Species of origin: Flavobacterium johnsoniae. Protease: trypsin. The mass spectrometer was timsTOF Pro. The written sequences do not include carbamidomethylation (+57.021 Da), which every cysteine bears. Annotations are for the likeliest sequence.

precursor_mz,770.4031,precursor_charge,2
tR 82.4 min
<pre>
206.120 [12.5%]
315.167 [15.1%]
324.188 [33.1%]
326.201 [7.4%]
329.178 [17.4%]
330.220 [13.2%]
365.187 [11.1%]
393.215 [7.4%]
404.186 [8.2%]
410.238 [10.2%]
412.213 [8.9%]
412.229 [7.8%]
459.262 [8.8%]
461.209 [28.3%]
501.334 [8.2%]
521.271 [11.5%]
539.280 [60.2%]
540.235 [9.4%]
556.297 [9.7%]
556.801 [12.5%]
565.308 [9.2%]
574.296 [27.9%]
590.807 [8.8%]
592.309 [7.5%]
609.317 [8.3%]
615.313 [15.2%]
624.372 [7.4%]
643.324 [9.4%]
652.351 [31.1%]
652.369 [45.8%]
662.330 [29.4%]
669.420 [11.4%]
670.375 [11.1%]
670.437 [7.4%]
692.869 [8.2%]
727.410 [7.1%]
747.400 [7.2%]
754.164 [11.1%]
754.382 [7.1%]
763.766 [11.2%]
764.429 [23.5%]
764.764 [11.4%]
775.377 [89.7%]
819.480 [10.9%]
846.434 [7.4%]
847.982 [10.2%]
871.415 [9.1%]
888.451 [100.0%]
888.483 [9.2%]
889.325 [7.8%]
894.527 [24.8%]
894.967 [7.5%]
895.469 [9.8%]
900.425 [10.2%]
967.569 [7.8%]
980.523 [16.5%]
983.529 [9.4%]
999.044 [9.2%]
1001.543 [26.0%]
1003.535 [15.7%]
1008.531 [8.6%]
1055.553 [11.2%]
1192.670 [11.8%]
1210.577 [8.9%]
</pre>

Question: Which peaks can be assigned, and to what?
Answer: 888.451 y8, 775.377 y7, 539.280 b5, 652.369 b6, 324.188 b3, 461.209 y4, 574.296 y5, 1001.543 y9, 315.167 internal VSQ, 556.801 y10-H2O++ isotope, 521.271 b5-H2O, 556.297 y10-H2O++, 643.324 y6-H2O, 983.529 y9-H2O, 565.308 y10++, 871.415 y8-NH3, 404.186 y3, 393.215 b4-H2O, 624.372 a6

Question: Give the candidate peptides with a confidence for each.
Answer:
#1 [Gln->pyro-Glu]-QLVSQIINSLGNDR, probability 0.90

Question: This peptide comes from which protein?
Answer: BatB protein (BKM63_04770, A0A1J7BXZ9), residues 116 to 129 (shared; other genes: 1).

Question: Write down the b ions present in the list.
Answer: b3, b5 and b6.

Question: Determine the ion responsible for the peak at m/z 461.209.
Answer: m/z: 461.209 | Ion: y4 | Description: the last 4 residues (GNDR), charge 1+

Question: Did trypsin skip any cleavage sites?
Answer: It has none.